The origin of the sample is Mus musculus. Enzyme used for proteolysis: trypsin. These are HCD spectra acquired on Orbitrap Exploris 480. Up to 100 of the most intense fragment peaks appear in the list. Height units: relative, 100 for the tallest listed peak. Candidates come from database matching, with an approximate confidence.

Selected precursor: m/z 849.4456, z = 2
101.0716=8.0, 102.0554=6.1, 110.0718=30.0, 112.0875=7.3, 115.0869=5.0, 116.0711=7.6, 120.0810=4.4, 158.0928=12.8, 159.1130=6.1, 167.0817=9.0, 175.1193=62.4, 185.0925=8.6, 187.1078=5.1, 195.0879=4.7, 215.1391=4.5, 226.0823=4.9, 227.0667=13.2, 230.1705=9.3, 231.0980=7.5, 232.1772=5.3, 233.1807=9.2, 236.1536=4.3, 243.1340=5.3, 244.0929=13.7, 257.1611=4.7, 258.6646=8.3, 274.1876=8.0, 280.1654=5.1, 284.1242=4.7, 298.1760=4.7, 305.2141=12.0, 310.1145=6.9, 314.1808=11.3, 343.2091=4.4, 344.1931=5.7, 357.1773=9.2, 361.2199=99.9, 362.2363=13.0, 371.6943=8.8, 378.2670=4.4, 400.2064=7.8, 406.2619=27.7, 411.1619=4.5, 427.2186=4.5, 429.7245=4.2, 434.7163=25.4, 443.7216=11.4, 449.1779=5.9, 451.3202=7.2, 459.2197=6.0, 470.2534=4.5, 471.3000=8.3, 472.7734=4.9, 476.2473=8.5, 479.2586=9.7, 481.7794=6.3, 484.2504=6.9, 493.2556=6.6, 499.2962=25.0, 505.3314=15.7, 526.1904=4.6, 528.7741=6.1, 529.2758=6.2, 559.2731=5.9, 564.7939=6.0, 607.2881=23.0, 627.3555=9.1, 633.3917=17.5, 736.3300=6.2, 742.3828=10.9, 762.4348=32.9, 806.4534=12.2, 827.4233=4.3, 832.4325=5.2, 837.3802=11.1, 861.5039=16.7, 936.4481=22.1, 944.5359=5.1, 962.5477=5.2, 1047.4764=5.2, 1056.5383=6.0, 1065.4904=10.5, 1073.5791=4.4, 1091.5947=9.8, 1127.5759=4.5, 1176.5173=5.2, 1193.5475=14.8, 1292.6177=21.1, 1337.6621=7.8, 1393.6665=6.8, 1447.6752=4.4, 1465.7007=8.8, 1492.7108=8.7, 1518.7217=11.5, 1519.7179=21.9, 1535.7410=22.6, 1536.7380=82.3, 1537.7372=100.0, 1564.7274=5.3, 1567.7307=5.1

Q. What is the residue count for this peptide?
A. The peptide is 12 residues long.

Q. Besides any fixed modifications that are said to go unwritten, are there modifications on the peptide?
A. Yes, report a TMTpro tag on the N-terminus.

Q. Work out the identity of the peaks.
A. 175.1193 [y1], 274.1876 [y2], 361.2199 [y3], 476.2473 [y4], 607.2881 [y5], 736.3300 [y6], 837.3802 [y7], 936.4481 [y8], 1065.4904 [y9], 1193.5475 [y10], 1292.6177 [y11], 406.2619 [b1], 505.3314 [b2], 633.3917 [b3], 762.4348 [b4], 861.5039 [b5], 962.5477 [b6], 1091.5947 [b7], 1337.6621 [b9], 158.0928 [y1-17], 257.1611 [y2-17], 343.2091 [y3-18], 344.1931 [y3-17], 459.2197 [y4-17], 1047.4764 [y9-18], 1176.5173 [y10-17], 944.5359 [b6-18], 1073.5791 [b7-18], 378.2670 [a1], 357.1773 [int. VQE], 101.0716 [immonium Q], 102.0554 [immonium E], 112.0875 [immonium R-17], 305.2141 [intact tag]

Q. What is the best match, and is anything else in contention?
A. (+304.21)-TVQEVTEMDSVR (prob. 0.99)

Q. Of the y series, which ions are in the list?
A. y1, y2, y3, y4, y5, y6, y7, y8, y9, y10 and y11.

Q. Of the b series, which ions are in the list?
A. b1, b2, b3, b4, b5, b6, b7 and b9.